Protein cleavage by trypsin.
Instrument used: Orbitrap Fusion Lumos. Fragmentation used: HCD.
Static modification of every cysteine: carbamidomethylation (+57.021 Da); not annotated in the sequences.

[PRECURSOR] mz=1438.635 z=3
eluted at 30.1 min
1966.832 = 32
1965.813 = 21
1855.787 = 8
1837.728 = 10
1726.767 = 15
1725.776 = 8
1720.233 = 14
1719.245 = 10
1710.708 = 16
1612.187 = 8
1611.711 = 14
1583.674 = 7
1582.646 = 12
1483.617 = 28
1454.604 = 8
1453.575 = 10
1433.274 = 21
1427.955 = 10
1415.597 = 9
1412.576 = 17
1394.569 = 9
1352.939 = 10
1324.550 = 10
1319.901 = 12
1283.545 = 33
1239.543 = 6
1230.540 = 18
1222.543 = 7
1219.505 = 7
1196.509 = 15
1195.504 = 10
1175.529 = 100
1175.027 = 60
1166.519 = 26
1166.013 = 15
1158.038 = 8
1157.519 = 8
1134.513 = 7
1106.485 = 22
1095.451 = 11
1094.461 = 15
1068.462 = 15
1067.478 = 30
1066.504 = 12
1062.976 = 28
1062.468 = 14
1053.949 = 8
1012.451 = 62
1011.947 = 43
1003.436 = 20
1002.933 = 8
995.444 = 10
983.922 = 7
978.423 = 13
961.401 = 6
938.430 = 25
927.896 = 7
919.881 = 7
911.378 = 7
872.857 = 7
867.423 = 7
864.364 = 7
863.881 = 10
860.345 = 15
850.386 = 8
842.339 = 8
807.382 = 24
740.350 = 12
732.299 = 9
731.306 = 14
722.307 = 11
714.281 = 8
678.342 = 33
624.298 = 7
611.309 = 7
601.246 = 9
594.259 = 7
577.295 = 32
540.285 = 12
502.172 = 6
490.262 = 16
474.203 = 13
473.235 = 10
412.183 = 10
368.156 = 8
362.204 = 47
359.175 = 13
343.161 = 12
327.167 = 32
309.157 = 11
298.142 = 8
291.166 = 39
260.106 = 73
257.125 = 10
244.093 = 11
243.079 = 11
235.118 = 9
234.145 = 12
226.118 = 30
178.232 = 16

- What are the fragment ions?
  - int(QP), 226.118
- y(2), 234.145
- int(PH), 235.118
- b(2)-NH3, 243.079
- int(DQ), 244.093
- int(QQ), 257.125
- b(2), 260.106
- y(3), 291.166
- int(PAE), 298.142
- int(PQT-H2O), 309.157
- int(PQT), 327.167
- int(QVD), 343.161
- b(3), 359.175
- y(4), 362.204
- int(HTE), 368.156
- int(PAEN), 412.183
- y(5)-NH3, 473.235
- b(4), 474.203
- y(5), 490.262
- y(6), 577.295
- int(PQTPAE), 624.298
- y(7), 678.342
- b(6)-NH3, 714.281
- int(PHTEEQ), 722.307
- b(6), 731.306
- y(8), 807.382
- b(7)-H2O, 842.339
- b(7), 860.345
- y(17)^2, 927.896
- y(9), 938.430
- y(19)-H2O^2, 1002.933
- y(19)-NH3^2, 1003.436
- y(19)^2, 1011.947
- y(19)^2 iso1, 1012.451
- y(20)-NH3^2, 1053.949
- y(20)^2, 1062.468
- y(20)^2 iso1, 1062.976
- y(10), 1067.478
- b(9), 1094.461
- y(22)-H2O^2, 1166.013
- y(22)-NH3^2, 1166.519
- y(22)^2, 1175.027
- y(22)^2 iso1, 1175.529
- b(10), 1195.504
- y(11), 1196.509
- b(21)^2, 1230.540
- y(12), 1283.545
- b(11), 1324.550
- y(13)-H2O, 1394.569
- y(13), 1412.576
- b(12), 1453.575
- y(14), 1483.617
- y(15), 1611.711
- y(31)-NH3^2, 1719.245
- y(16), 1725.776
- y(16) iso1, 1726.767
- b(16), 1965.813
- b(16) iso1, 1966.832

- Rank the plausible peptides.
  MQVDQEEPHTEEQQQQPQTPAENKAESEEMETSQAGSK
Confidence: high
Other possibilities: nothing close